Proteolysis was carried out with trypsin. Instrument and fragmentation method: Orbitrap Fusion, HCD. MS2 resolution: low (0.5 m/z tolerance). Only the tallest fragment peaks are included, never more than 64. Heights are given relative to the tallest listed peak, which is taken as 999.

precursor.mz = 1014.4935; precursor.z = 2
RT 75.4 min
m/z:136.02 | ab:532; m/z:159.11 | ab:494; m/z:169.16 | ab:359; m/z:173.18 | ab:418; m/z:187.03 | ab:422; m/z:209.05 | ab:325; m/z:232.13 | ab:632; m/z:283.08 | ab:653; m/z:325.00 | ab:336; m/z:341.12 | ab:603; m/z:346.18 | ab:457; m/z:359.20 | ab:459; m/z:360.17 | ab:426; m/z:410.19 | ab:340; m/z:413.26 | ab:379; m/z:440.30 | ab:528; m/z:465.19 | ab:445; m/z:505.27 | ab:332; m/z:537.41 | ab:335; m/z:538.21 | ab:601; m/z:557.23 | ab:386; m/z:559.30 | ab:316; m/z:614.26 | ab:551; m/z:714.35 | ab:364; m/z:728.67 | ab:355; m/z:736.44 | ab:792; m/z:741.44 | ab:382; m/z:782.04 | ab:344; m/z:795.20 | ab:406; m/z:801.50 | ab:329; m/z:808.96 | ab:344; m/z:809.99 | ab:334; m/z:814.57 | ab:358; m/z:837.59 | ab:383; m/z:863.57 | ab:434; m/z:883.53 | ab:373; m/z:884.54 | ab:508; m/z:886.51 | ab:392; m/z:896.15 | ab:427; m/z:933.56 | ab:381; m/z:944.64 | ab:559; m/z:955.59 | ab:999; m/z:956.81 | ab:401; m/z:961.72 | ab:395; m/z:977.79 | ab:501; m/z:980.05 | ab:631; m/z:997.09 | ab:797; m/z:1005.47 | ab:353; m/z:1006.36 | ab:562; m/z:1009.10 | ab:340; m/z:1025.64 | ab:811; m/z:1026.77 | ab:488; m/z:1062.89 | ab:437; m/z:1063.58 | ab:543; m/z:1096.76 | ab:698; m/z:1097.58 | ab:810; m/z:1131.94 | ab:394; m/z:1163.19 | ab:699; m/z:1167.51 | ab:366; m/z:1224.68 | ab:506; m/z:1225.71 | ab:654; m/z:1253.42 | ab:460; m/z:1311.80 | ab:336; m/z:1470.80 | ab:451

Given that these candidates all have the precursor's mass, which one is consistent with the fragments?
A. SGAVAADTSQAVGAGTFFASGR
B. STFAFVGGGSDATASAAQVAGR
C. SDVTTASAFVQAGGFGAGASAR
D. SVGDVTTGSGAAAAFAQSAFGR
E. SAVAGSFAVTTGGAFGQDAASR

Pick D, SVGDVTTGSGAAAAFAQSAFGR. The number of matched b and y ions is 3 for A, 4 for B, 2 for C, 12 for D and 1 for E.

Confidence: 99%
Annotated peaks: 159.11: a2, 169.16: b2-H2O, 187.03: b2, 232.13: y2, 341.12: b4-H2O, 359.20: b4, 440.30: b5-H2O, 537.41: y5, 559.30: b6, 736.44: y7, 883.53: y8, 1005.47: p-H2O^2, 1025.64: y10, 1026.77: y10 iso1, 1096.76: y11, 1167.51: y12, 1224.68: y13, 1311.80: y14